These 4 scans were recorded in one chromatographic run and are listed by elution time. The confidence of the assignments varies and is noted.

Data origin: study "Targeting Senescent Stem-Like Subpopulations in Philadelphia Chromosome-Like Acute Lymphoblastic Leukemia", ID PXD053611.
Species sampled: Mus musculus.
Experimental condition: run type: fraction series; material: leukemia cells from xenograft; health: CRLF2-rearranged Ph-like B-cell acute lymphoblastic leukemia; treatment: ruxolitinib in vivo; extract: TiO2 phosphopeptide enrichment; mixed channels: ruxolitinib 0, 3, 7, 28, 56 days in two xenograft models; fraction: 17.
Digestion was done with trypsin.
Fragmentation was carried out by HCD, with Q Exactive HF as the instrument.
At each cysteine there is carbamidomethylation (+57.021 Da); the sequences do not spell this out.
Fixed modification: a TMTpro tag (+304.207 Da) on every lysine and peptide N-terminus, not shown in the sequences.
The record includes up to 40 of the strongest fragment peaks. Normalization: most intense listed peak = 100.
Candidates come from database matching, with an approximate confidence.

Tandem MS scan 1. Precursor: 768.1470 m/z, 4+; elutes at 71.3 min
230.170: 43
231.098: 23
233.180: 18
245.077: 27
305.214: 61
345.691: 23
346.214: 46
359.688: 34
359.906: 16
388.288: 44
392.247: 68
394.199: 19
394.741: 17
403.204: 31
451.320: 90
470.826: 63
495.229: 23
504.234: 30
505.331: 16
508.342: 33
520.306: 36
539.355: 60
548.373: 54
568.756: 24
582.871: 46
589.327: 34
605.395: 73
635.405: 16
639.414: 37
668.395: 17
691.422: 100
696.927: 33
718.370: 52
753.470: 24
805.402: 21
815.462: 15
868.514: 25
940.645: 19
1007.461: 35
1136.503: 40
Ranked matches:
1. SQS[Phospho]ESSDEVTELDLSHGKK at M+1 | 95%
Explained intensity: 55%; Bonds covered: 10 of 18; Species: Mus musculus
Assignments: 451.320 is y1, 940.645 is y3, 470.826 is y3(2+), 539.355 is y4(2+), 359.906 is y4(3+), 582.871 is y5(2+), 639.414 is y6(2+), 696.927 is y7(2+), 753.470 is y8(2+), 868.514 is y10(2+), 392.247 is b1, 520.306 is b2, 589.327 is b3-H3PO4, 718.370 is b4-H3PO4, 805.402 is b5-H3PO4, 1007.461 is b7-H3PO4, 1136.503 is b8-H3PO4, 231.098 is int TE, 245.077 is int DE, 305.214 is cleaved tag

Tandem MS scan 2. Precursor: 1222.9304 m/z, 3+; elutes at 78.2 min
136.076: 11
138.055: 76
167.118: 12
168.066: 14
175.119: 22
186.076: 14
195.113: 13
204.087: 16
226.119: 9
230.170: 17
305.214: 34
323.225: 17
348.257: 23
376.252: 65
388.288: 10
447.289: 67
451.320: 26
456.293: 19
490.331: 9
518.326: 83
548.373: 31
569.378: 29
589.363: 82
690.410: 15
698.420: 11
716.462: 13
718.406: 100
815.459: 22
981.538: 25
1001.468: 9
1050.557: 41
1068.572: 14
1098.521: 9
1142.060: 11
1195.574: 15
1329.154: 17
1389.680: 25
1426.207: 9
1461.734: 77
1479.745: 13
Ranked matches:
1. AAAAEPPPPPPPPPREDDPAQDS[Phospho]GPEELPLAR at M+1 | 85%
2. something unlisted | 15%
Explained intensity: 67%; Bonds covered: 11 of 31; Species: Mus musculus
Assignments: 175.119 is y1, 456.293 is y4, 569.378 is y5, 698.420 is y6, 981.538 is y9, 376.252 is b1, 447.289 is b2, 518.326 is b3, 589.363 is b4, 718.406 is b5, 815.459 is b6, 1050.557 is y10-H3PO4, 1461.734 is y14-H3PO4, 348.257 is a1, 490.331 is a3, 690.410 is a5, 167.118 is int PP-CO, 195.113 is int PP, 305.214 is cleaved tag

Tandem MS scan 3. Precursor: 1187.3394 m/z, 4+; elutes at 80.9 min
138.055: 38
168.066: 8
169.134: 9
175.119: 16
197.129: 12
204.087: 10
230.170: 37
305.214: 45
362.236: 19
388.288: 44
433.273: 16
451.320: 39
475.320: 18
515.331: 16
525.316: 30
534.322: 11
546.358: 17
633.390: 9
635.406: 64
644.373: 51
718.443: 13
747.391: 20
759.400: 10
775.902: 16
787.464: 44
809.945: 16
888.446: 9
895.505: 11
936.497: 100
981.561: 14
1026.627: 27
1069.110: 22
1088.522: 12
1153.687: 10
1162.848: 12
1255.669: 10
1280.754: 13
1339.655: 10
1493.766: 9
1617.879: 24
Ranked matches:
1. QKS[Phospho]DAEEDGVTGSQDEEDSKPKAEEDEILNR at M+1 | 90%
Explained intensity: 35%; Bonds covered: 10 of 30; Species: Mus musculus
Assignments: 175.119 is y1, 515.331 is y4, 644.373 is y5, 759.400 is y6, 888.446 is y7, 1088.522 is y9, 1617.879 is y11, 1069.110 is y13(2+), 1255.669 is y16(2+), 433.273 is b1, 525.316 is b4-H3PO4(2+), 1493.766 is b8-H3PO4, 747.391 is b8-H3PO4(2+), 775.902 is b9-H3PO4(2+), 633.390 is int KAE, 305.214 is cleaved tag

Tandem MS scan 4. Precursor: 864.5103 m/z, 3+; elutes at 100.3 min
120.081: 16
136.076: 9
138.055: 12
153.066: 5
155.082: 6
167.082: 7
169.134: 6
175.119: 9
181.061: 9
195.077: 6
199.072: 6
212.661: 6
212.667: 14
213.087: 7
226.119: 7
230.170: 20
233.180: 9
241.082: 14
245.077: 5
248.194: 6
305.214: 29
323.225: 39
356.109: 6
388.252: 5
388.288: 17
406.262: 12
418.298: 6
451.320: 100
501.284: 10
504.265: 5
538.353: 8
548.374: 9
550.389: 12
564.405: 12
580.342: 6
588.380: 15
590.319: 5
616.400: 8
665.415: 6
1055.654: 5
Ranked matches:
1. TPLSTGGTLAFVSPSLAVHK | 80%
2. something unlisted | 20%
Assignments: 451.320 is y1, 588.380 is y2, 1055.654 is y7, 406.262 is b1, 616.400 is b3, 120.081 is imm. F, 305.214 is cleaved tag